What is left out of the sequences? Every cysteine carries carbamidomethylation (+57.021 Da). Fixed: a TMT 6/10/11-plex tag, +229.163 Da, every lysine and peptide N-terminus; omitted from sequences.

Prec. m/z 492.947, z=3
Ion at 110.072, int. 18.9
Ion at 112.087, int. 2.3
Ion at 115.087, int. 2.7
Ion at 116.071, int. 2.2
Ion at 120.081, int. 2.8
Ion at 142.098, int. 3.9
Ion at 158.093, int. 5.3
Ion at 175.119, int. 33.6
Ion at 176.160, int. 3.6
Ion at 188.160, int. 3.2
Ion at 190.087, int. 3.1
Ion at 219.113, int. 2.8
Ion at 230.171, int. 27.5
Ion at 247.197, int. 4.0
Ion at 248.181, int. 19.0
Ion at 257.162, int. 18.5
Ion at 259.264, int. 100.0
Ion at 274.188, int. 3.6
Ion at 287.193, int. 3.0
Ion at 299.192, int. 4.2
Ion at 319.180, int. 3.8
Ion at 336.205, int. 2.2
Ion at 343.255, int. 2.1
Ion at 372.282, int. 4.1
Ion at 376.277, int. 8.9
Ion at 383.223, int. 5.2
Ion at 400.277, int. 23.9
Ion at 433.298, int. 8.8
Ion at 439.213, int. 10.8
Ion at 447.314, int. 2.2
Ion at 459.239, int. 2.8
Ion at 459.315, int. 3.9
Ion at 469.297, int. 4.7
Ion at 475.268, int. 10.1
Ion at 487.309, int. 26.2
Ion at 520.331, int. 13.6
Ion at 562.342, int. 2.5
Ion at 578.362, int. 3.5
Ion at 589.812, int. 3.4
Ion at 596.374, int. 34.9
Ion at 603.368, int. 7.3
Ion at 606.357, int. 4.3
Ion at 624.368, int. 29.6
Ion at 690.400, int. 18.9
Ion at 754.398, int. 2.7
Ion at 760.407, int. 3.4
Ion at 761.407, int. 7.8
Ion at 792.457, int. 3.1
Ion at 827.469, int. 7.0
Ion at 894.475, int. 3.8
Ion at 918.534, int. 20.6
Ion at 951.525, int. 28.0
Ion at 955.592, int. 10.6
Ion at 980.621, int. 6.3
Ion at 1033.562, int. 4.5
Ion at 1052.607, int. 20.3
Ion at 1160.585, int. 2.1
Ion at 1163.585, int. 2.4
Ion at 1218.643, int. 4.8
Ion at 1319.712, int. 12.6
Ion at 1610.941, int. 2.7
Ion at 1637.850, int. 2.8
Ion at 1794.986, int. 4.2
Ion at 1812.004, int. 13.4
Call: IGSHVSM[Oxidation]SGK - secure, 99%
PTMs: oxidation on M7
Monoisotopic mass: 1475.8172 Da
Cleavages seen: 8 of 9
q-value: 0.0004
Protein's organism: Bacillus subtilis
Stretches of unproven order: S6-M7
Labelled peaks:
Ion at 110.072, int. 18.9 imm H
Ion at 112.087, int. 2.3 ?
Ion at 115.087, int. 2.7 ?
Ion at 116.071, int. 2.2 ?
Ion at 120.081, int. 2.8 ?
Ion at 142.098, int. 3.9 ?
Ion at 158.093, int. 5.3 ?
Ion at 175.119, int. 33.6 ?
Ion at 176.160, int. 3.6 ?
Ion at 188.160, int. 3.2 ?
Ion at 190.087, int. 3.1 ?
Ion at 219.113, int. 2.8 ?
Ion at 230.171, int. 27.5 intact tag
Ion at 247.197, int. 4.0 ?
Ion at 248.181, int. 19.0 ?
Ion at 257.162, int. 18.5 ?
Ion at 259.264, int. 100.0 ?
Ion at 274.188, int. 3.6 ?
Ion at 287.193, int. 3.0 ?
Ion at 299.192, int. 4.2 ?
Ion at 319.180, int. 3.8 ?
Ion at 336.205, int. 2.2 ?
Ion at 343.255, int. 2.1 b1
Ion at 372.282, int. 4.1 a2
Ion at 376.277, int. 8.9 y1
Ion at 383.223, int. 5.2 ?
Ion at 400.277, int. 23.9 b2
Ion at 433.298, int. 8.8 y2
Ion at 439.213, int. 10.8 ?
Ion at 447.314, int. 2.2 ?
Ion at 459.239, int. 2.8 ?
Ion at 459.315, int. 3.9 a3
Ion at 469.297, int. 4.7 b3-H2O
Ion at 475.268, int. 10.1 ?
Ion at 487.309, int. 26.2 b3
Ion at 520.331, int. 13.6 y3
Ion at 562.342, int. 2.5 ?
Ion at 578.362, int. 3.5 ?
Ion at 589.812, int. 3.4 ?
Ion at 596.374, int. 34.9 a4
Ion at 603.368, int. 7.3 y4-CH4SO
Ion at 606.357, int. 4.3 b4-H2O
Ion at 624.368, int. 29.6 b4
Ion at 690.400, int. 18.9 y5-CH4SO
Ion at 754.398, int. 2.7 y5
Ion at 760.407, int. 3.4 ?
Ion at 761.407, int. 7.8 ?
Ion at 792.457, int. 3.1 b6-H2O
Ion at 827.469, int. 7.0 ?
Ion at 894.475, int. 3.8 ?
Ion at 918.534, int. 20.6 ?
Ion at 951.525, int. 28.0 ?
Ion at 955.592, int. 10.6 ?
Ion at 980.621, int. 6.3 ?
Ion at 1033.562, int. 4.5 ?
Ion at 1052.607, int. 20.3 ?
Ion at 1160.585, int. 2.1 ?
Ion at 1163.585, int. 2.4 ?
Ion at 1218.643, int. 4.8 ?
Ion at 1319.712, int. 12.6 ?
Ion at 1610.941, int. 2.7 ?
Ion at 1637.850, int. 2.8 ?
Ion at 1794.986, int. 4.2 ?
Ion at 1812.004, int. 13.4 ?

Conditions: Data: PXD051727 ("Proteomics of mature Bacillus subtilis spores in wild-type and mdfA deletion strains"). The sample comes from Bacillus subtilis PY79. The digest was prepared with trypsin. The mass spectrometer was Orbitrap Fusion.